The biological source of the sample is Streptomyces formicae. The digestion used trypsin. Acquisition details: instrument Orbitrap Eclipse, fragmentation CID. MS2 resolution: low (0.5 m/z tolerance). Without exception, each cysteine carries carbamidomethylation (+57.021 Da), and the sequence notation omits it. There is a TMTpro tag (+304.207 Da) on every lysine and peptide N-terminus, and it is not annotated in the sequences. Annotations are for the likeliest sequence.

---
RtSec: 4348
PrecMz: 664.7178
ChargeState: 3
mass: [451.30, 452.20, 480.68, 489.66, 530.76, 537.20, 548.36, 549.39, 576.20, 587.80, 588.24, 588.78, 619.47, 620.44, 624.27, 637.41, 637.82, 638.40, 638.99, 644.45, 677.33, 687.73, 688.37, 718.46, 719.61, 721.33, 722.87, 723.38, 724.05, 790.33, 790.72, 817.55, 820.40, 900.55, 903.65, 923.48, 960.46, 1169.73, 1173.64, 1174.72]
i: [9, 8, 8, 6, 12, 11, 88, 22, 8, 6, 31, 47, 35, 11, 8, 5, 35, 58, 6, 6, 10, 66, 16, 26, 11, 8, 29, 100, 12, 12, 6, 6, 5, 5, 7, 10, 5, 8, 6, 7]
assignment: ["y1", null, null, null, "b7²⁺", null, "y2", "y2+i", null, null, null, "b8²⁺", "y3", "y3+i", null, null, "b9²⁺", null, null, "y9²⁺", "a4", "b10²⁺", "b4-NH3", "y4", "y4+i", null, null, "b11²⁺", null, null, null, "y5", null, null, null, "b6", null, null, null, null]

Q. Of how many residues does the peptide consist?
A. Residues: 13.

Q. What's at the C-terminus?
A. Lysine (K)

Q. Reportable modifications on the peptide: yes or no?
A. No, nothing to report.

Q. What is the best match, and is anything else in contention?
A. TVEAFAHDVVAPK
ID confidence: 99%

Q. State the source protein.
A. Isovaleryl-CoA dehydrogenase (KY5_2919, A0A291Q8X0), residues 15 to 27.